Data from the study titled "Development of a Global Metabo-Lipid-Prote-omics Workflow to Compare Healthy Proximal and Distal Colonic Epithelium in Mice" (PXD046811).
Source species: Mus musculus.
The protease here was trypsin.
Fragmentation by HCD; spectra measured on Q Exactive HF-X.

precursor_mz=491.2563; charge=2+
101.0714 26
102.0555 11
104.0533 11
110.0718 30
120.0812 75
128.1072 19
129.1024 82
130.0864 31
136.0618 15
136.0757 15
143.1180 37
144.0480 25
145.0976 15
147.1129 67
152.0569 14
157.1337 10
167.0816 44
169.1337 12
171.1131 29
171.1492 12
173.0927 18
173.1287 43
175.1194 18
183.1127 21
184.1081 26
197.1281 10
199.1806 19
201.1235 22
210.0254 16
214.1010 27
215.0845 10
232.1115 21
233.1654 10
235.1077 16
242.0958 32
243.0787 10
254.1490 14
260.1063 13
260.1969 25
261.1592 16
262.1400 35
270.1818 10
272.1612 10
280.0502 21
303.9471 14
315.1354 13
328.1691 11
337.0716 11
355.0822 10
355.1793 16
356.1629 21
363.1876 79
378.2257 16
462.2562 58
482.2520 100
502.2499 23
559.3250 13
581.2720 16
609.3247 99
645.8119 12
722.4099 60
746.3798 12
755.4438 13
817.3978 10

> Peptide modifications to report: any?
No reportable modification.

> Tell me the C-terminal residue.
Lysine, i.e. K.

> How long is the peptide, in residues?
Residue count: 8.

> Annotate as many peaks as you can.
101.07 a1; 104.05 M immonium; 120.08 F immonium; 129.10 y1-H2O; 130.09 y1-NH3; 147.11 y1; 173.13 internal-VT-CO; 183.11 internal-VT-H2O; 201.12 internal-VT; 232.11 a2; 233.17 internal-IF-CO; 242.10 b2-H2O; 243.08 b2-NH3; 260.11 b2; 261.16 internal-IF; 262.14 y2; 355.18 b3-H2O; 356.16 b3-NH3; 363.19 y3; 462.26 y4; 482.25 prec-H2O^2+; 502.25 b4-H2O; 609.32 y5; 722.41 y6; 817.40 b7-H2O

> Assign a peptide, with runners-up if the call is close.
1. QMIFVTDK	99%

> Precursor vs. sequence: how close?
Calculation gives m/z 491.2573, hence an error of -2.1 ppm.

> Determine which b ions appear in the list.
b2.

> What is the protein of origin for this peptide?
Zymogen granule membrane protein 16 (Zg16, Q8K0C5), residues 107 to 114.

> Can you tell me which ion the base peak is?
The peak at m/z 482.2520 is prec-H2O^2+: the whole peptide after loss of water.